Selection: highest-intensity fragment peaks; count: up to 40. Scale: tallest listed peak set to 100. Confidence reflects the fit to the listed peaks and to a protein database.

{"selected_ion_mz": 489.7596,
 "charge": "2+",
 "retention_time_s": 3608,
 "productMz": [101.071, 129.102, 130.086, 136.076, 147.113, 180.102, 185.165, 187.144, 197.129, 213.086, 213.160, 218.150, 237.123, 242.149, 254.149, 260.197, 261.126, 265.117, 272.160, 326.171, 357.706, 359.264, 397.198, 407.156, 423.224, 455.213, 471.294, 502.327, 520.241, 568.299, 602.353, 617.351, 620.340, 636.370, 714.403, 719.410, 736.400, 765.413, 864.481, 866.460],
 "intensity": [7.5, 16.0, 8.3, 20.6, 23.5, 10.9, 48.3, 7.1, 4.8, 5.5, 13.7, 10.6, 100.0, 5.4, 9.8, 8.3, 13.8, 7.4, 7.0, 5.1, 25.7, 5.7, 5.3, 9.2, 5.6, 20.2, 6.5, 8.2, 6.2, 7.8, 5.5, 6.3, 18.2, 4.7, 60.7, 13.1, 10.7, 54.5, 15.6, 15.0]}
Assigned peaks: {"147.113": "y1", "260.197": "y2", "502.327": "y4", "617.351": "y5", "714.403": "y6", "357.706": "y6++", "265.117": "b2", "129.102": "y1-H2O", "130.086": "y1-NH3", "237.123": "a2", "213.086": "int(PD)", "326.171": "int(PDL)", "455.213": "int(PDLE)", "568.299": "int(PDLEI)", "136.076": "immonium Y"}
Candidates:
1) TYPDLEIK | 99%
Modified residues: none
Monoisotopic mass: 977.5070 Da
Precursor error: -2.4 ppm
Matched intensity: 51%
Observed mass: 977.505 Da
Order not shown by the fragments: T1-Y2, L5-E6

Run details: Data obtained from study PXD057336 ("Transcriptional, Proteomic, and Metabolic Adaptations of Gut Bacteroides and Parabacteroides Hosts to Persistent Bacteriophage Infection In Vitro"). Protein cleavage by trypsin. Mass spectrometer Orbitrap Exploris 480, fragmentation HCD.